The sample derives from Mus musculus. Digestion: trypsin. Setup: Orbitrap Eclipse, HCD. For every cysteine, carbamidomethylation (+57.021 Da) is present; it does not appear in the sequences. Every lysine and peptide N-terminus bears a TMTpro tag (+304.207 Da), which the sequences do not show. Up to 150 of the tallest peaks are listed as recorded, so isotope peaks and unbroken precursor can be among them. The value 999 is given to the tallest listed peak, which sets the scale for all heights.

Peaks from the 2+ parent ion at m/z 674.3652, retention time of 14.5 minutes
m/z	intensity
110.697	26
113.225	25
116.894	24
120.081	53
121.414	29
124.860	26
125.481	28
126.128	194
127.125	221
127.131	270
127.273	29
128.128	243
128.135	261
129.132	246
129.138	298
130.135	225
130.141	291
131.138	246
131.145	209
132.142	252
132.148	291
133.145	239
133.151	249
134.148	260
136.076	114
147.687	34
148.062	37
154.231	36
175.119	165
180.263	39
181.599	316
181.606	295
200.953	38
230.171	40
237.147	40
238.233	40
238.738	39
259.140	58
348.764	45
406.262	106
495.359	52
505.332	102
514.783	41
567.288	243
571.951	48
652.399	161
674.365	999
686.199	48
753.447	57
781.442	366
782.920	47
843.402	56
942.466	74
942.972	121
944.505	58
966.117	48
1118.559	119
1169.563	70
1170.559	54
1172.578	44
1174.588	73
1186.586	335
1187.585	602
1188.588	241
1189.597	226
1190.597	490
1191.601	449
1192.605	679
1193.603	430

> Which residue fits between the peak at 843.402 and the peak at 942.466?
Taking the difference yields 99.064, in agreement with valine (V), residue mass 99.068.

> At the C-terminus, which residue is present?
Arginine (R).

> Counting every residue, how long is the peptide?
8 residues.

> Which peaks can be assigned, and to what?
175.119 is y1 +R, 567.288 is y4 +YQT, 843.402 is y6 +FE, 942.466 is y7 +V, 406.262 is b1 +T, 505.332 is b2 +V, 652.399 is b3 +F, 781.442 is b4 +E, 944.505 is b5 +Y, 259.140 is y2-NH3, 753.447 is a4, 674.365 is precursor^2, 120.081 is imm. F, 136.076 is imm. Y, 126.128 is reporter ion, 127.125 is reporter ion, 127.131 is reporter ion, 128.128 is reporter ion, 128.135 is reporter ion, 129.132 is reporter ion, 129.138 is reporter ion, 130.135 is reporter ion, 130.141 is reporter ion, 131.138 is reporter ion, 131.145 is reporter ion, 132.142 is reporter ion, 132.148 is reporter ion, 133.145 is reporter ion, 133.151 is reporter ion, 134.148 is reporter ion

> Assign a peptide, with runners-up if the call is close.
TVFEYQTR (confidence 98%)

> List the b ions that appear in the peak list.
b1, b2, b3, b4 and b5.

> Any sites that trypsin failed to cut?
Zero.